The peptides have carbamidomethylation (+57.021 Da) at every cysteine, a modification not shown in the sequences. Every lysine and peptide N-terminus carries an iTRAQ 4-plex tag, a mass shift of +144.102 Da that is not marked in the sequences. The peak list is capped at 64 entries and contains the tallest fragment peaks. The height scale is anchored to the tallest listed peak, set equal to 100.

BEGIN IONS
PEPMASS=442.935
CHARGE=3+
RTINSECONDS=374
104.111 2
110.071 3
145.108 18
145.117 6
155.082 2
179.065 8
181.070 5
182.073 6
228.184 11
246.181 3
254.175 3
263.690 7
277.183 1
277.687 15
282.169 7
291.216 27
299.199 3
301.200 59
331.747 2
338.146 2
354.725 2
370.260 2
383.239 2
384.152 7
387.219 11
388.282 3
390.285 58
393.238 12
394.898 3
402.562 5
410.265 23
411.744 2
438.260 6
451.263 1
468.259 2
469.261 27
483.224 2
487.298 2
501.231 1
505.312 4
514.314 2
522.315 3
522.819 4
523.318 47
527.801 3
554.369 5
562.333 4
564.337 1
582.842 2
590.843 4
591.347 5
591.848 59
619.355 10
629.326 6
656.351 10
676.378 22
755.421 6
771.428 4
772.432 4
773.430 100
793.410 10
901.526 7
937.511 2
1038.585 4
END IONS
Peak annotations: 291.216 -> y1 +K, 390.285 -> y2 +V, 505.312 -> y3 +D, 562.333 -> y4 +G, 619.355 -> y5 +G, 676.378 -> y6 +G, 773.430 -> y7 +P, 387.219 -> y7++, 523.318 -> y8++ +K, 282.169 -> b1 +H, 554.369 -> b2 +K, 277.687 -> b2++, 354.725 -> b4++ +PG, 383.239 -> b5++ +G, 411.744 -> b6++ +G, 937.511 -> b7 +D, 469.261 -> b7++, 487.298 -> y3-H2O, 755.421 -> y7-H2O, 514.314 -> y8-H2O++, 254.175 -> a1, 155.082 -> int. PG, 370.260 -> int. KP, 384.152 -> int. PGGGD, 483.224 -> int. PGGGDV, 110.071 -> imm(H), 145.108 -> whole tag
Likeliest peptide: HKPGGGDVK
Probability: 0.99
Mods: only the fixed ones; Theoretical neutral mass: 1325.7781 Da; Intensity explained: 57%; Bond coverage: 8 of 8; Protein's organism: Homo sapiens; Order not fixed by the main ion series: none

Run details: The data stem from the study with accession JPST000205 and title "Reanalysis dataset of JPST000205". Sample origin: Homo sapiens. Sample conditions: strain: HCT116; material: cells; health: colorectal cancer; itraq mix: metastatic clone (116, 117) vs non-metastatic parent clone (114, 115). Digested with trypsin. Recorded on LTQ Orbitrap Velos.